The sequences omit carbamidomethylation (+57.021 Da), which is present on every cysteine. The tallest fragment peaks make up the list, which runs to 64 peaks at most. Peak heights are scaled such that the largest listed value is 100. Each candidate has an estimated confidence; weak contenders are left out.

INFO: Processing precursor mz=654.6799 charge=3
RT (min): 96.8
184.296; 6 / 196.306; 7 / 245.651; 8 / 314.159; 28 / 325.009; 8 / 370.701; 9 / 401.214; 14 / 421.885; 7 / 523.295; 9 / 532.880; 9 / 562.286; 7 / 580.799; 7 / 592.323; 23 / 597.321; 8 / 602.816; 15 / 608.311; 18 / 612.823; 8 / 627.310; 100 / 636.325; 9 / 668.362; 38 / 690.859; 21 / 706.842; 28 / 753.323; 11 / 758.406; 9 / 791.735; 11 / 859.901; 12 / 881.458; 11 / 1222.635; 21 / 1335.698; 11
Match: IIELAGFLDSYIPEPER
Assignment confidence: tentative, 60%
Alternative assignments: none in contention
Interpreted peaks: {"y3": 401.214, "y5": 627.310, "y5++": 314.159, "y6++": 370.701, "b11": 1222.635}

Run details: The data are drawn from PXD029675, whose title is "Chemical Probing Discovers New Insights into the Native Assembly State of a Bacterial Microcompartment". Organism: Salmonella enterica subsp. enterica serovar Typhimurium str. LT2. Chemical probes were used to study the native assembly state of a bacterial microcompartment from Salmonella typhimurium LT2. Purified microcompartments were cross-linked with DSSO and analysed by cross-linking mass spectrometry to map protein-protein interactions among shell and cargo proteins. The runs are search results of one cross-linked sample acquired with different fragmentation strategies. The sample: strain: LT2; treatment: DSSO cross-linker. The protease here was trypsin. Peptides were fragmented with CID and the spectra were recorded on Orbitrap Fusion Lumos.